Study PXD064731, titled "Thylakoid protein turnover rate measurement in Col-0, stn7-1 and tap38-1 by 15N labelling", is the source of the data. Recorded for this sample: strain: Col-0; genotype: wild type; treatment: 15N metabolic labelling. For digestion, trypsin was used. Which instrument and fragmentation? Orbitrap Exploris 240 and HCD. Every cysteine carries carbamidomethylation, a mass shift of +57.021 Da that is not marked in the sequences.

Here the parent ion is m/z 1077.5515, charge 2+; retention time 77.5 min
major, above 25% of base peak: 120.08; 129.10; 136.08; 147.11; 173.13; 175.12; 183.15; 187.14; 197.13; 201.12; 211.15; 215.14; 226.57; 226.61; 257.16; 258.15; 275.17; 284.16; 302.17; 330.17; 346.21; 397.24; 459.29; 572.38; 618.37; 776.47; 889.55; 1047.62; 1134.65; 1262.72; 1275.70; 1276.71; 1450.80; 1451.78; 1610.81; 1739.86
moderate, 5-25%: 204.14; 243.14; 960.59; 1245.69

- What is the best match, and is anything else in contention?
  TISIECGMQSSALGFLLAQK
Posterior probability: 99%
Alternative assignments: n/a

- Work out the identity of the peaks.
  y1 147.11
y2 275.17
y3 346.21
y4 459.29
y5 572.38
y7 776.47
y8 889.55
y9 960.59
y10 1047.62
y11 1134.65
y12 1262.72
y14 1450.80
y15 1610.81
y16 1739.86
b2 215.14
b3 302.17
y1-H2O 129.10
y2-H2O 257.16
y2-NH3 258.15
y12-NH3 1245.69
b2-H2O 197.13
b3-H2O 284.16
b4-H2O 397.24
a2 187.14
int IS-CO 173.13
int IS 201.12
int IE 243.14
int SIE 330.17
imm(F) 120.08

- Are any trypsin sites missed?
  No.

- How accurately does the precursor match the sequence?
  +1.1 ppm, based on a calculated m/z of 1077.5503.

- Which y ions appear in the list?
  y1, y2, y3, y4, y5, y7, y8, y9, y10, y11, y12, y14, y15 and y16.